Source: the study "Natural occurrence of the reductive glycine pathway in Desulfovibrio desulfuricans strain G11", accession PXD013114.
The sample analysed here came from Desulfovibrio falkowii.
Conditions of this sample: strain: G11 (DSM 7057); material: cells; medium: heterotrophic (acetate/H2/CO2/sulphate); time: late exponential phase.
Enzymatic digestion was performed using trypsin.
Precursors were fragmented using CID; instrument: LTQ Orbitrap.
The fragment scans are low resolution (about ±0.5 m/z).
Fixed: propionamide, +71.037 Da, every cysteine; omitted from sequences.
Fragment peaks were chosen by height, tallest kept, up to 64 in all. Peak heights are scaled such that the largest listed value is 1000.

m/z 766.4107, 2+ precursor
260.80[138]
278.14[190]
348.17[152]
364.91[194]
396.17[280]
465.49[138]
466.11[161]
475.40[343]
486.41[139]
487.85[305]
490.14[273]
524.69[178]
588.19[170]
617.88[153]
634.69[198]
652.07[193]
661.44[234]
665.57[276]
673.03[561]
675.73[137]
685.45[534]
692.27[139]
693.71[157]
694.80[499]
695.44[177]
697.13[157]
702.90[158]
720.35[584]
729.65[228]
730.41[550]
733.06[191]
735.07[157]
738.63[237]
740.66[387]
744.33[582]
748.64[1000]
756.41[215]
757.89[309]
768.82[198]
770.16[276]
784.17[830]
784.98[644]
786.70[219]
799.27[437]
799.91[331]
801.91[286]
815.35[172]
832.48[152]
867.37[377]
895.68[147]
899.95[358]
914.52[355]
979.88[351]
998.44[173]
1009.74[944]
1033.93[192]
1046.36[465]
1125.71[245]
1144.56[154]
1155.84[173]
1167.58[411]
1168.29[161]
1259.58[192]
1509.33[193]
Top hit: SNYTGPIVVDPLTR (0.99)
Mods: none; Formula: C68H110N18O22; Monoisotopic mass: 1530.8042 Da; Mass error: +1.7 ppm; Explained intensity: 17%; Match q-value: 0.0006; Source protein: Nickel-dependent hydrogenase large subunit (Defa_13760, A0ABQ0E852); Species: Desulfovibrio falkowii; Order not fixed by the main ion series: S1-Y3, P6-I7, V9-D10, P11-R14
Peak assignments: 348.17 [b3-NH3], 364.91 [b3], 466.11 [b4], 486.41 [y4], 799.27 [y7], 815.35 [b8-NH3], 832.48 [b8], 1009.74 [y9], 1046.36 [b10], 1167.58 [y11]